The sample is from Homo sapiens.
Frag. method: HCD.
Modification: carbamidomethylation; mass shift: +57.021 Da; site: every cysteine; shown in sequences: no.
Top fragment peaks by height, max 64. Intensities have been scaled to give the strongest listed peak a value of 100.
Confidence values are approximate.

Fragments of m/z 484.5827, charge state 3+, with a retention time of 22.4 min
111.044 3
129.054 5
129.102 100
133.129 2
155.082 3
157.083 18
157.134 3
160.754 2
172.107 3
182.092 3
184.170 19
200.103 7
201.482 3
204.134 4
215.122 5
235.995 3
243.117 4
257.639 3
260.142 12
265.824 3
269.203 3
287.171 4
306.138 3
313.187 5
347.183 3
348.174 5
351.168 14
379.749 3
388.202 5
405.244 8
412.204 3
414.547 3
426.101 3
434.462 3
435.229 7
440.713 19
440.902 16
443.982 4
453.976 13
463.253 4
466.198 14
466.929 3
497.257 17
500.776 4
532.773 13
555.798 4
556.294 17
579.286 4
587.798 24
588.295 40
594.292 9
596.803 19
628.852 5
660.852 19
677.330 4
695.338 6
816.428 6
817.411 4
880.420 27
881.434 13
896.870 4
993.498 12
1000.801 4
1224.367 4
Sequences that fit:
  MKQALGGATKDM(ox)GK (firm)
Modified residues: oxidation on M12 | Chemical formula: C59H106N18O20S2 | Explained intensity: 69% | Backbone bonds with an ion: 11 of 13 | Order not shown by the fragments: G7-A8, G13-K14
Peak labels:
111.044 3 n/a
129.054 5 n/a
129.102 100 y1-H2O
133.129 2 n/a
155.082 3 n/a
157.083 18 n/a
157.134 3 n/a
160.754 2 n/a
172.107 3 internal-QA-CO
182.092 3 n/a
184.170 19 n/a
200.103 7 internal-QA
201.482 3 n/a
204.134 4 y2
215.122 5 n/a
235.995 3 n/a
243.117 4 b2-NH3
257.639 3 n/a
260.142 12 b2
265.824 3 n/a
269.203 3 n/a
287.171 4 y3-CH4SO
306.138 3 n/a
313.187 5 internal-QAL
347.183 3 n/a
348.174 5 y6 2+
351.168 14 y3
379.749 3 n/a
388.202 5 b3
405.244 8 n/a
412.204 3 y8 2+
414.547 3 n/a
426.101 3 n/a
434.462 3 n/a
435.229 7 n/a
440.713 19 y9 2+
440.902 16 y13 3+
443.982 4 n/a
453.976 13 n/a
463.253 4 p-CH4SO 3+
466.198 14 y4
466.929 3 n/a
497.257 17 y10 2+
500.776 4 y11-CH4SO 2+
532.773 13 y11 2+
555.798 4 n/a
556.294 17 n/a
579.286 4 n/a
587.798 24 y12-H2O 2+
588.295 40 y12-NH3 2+
594.292 9 y5
596.803 19 y12 2+
628.852 5 y13-CH4SO 2+
660.852 19 y13 2+
677.330 4 y6-H2O
695.338 6 y6
816.428 6 n/a
817.411 4 n/a
880.420 27 y9
881.434 13 n/a
896.870 4 n/a
993.498 12 y10
1000.801 4 n/a
1224.367 4 n/a